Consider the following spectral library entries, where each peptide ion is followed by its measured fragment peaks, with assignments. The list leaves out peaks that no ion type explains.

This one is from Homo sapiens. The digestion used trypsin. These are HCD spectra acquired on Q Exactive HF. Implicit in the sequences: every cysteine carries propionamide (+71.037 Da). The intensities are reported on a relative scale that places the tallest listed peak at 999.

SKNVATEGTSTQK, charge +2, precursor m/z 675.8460
129.102 = 999 [y1-H2O] | 130.086 = 55 [y1-NH3] | 147.113 = 117 [y1] | 186.124 = 79 [int NV-CO] | 198.124 = 112 [b2-H2O] | 214.118 = 94 [int NV]
216.134 = 626 [b2] | 275.172 = 66 [y2] | 285.156 = 53 [int NVA] | 312.167 = 93 [b3-H2O] | 313.149 = 82 [b3-NH3] | 330.178 = 270 [b3]
376.221 = 70 [y3] | 412.219 = 63 [b4-NH3] | 429.247 = 180 [b4] | 463.253 = 92 [y4] | 500.287 = 84 [b5] | 621.320 = 270 [y6]
632.334 = 66 [y12^2] | 666.846 = 110 [parent-H2O^2] | 667.337 = 164 [parent-NH3^2] | 750.362 = 170 [y7] | 851.410 = 490 [y8] | 904.439 = 84 [y9-H2O]
905.431 = 52 [y9-NH3] | 922.447 = 983 [y9] | 1021.517 = 355 [y10] | 1117.543 = 63 [y11-H2O] | 1118.531 = 81 [y11-NH3] | 1135.559 = 623 [y11]
Confidence in the match: 0.99

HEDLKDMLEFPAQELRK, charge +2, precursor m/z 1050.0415
239.114 = 171 [a2] | 249.098 = 158 [b2-H2O] | 267.109 = 577 [b2] | 364.125 = 197 [b3-H2O] | 382.136 = 702 [b3] | 416.297 = 169 [y3]
467.225 = 166 [a4] | 495.220 = 610 [b4] | 623.316 = 436 [b5] | 720.330 = 300 [b6-H2O] | 738.343 = 347 [b6] | 841.491 = 999 [y7]
869.382 = 270 [b7] | 916.985 = 230 [y15^2] | 976.977 = 179 [b16^2] | 977.484 = 268 [b16^2 isotope] | 981.514 = 161 [y16^2] | 982.465 = 398 [b8]
988.559 = 842 [y8] | 1041.027 = 483 [parent-H2O^2] | 1041.527 = 728 [parent-NH3^2] | 1111.508 = 493 [b9] | 1117.604 = 639 [y9] | 1230.685 = 420 [y10]
1258.580 = 517 [b10] | 1361.727 = 759 [y11] | 1476.758 = 963 [y12] | 1604.844 = 442 [y13] | 1717.937 = 322 [y14] | 1832.969 = 331 [y15]
Confidence in the match: 0.99

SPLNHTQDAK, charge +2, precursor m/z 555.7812
84.045 = 128 [Imm-Q-NH3] | 84.081 = 656 [Imm-K-NH3] | 86.097 = 237 [Imm-L/I] | 110.072 = 525 [Imm-H] | 129.102 = 999 [y1-H2O] | 130.086 = 197 [y1-NH3]
147.113 = 441 [y1] | 157.097 = 131 [a2] | 185.093 = 160 [b2] | 218.151 = 309 [y2] | 512.267 = 146 [y9^2] | 547.263 = 135 [parent-NH3^2]
699.346 = 189 [y6] | 893.405 = 148 [b8]
Confidence in the match: 0.99